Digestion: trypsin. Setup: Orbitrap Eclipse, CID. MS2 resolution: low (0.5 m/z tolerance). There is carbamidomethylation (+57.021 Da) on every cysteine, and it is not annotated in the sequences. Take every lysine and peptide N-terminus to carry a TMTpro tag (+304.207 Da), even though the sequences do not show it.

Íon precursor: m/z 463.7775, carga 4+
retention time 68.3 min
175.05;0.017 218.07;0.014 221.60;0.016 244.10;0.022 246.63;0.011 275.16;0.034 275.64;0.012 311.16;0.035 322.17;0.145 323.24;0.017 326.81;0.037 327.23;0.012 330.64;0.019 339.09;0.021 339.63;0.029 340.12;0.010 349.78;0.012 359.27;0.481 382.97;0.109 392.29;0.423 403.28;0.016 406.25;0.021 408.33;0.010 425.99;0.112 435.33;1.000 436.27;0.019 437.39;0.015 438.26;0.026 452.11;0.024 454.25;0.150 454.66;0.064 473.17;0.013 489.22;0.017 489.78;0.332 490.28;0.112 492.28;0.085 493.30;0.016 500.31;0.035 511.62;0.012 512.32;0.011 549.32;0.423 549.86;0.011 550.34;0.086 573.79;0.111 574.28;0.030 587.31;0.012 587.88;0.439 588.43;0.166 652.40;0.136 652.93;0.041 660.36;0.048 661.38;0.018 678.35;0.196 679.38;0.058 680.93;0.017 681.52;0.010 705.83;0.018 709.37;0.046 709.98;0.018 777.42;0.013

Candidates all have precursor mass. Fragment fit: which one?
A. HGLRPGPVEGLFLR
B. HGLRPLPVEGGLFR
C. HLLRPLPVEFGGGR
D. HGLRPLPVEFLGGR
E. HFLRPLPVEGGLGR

The answer is B. Tally of matched b and y ions: 11 for A, 25 for B, 7 for C, 17 for D and 5 for E.

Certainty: very strong, 99%
Annotation:
322.17 y2
435.33 y3
492.28 y4
549.32 y5
275.16 y5²⁺
678.35 y6
339.63 y6²⁺
489.78 b6²⁺
359.27 b7³⁺
587.88 b8²⁺
392.29 b8³⁺
652.40 b9²⁺
454.25 b10³⁺
709.37 b11²⁺
660.36 y6-H2O
436.27 y3 iso1
493.30 y4 iso1
661.38 y6-H2O iso1
679.38 y6 iso1